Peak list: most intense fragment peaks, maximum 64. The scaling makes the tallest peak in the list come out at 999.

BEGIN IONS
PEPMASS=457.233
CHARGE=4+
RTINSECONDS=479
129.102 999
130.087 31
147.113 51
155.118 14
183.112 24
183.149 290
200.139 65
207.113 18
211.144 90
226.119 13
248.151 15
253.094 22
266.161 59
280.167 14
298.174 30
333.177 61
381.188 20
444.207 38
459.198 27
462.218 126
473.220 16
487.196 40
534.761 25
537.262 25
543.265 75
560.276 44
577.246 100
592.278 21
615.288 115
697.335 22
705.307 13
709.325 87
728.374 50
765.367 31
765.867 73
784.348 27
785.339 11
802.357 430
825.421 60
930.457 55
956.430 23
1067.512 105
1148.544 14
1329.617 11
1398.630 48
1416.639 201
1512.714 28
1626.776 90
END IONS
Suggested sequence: AKPLSFDHKPQN(deam)EGEK (confidence 0.98)
Mods: deamidation on N12; Share of listed intensity explained: 81%; Bonds covered: 12 of 15; Protein match: Protein phosphatase 2C homolog 2 (SMACR_06516, A0A8S8ZGC1); Precursor neutral mass: 1824.903 Da
Annotation: y1-18 at 129.102; y1-17 at 130.087; y1 at 147.113; b2-17 at 183.112; PL-28 internal at 183.149; b2 at 200.139; PL internal at 211.144; PQ internal at 226.119; DH internal at 253.094; HK internal at 266.161; b3-17 at 280.167; PLS internal at 298.174; y3 at 333.177; DHK internal at 381.188; y4-18 at 444.207; y4 at 462.218; SFDH internal at 487.196; y5 at 577.246; PLSFDH internal at 697.335; y6 at 705.307; y13^2+ at 765.367; y7-18 at 784.348; y7 at 802.357; y8 at 930.457; y9 at 1067.512; y11 at 1329.617; y12-18 at 1398.630; y12 at 1416.639; y14 at 1626.776

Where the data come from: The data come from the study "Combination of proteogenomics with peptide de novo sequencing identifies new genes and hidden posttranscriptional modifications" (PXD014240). The specimen is from Sordaria macrospora. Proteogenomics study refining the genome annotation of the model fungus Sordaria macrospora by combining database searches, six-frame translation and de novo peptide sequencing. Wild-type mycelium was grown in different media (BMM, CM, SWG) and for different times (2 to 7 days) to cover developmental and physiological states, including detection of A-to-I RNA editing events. Sample details: strain: R19027 (wild type); genotype: wild type; genome: PRJNA391581; material: mycelium; time: 7 days; medium: BMM liquid medium; method: trypsin digestion, pH 8. Proteins were proteolysed with trypsin.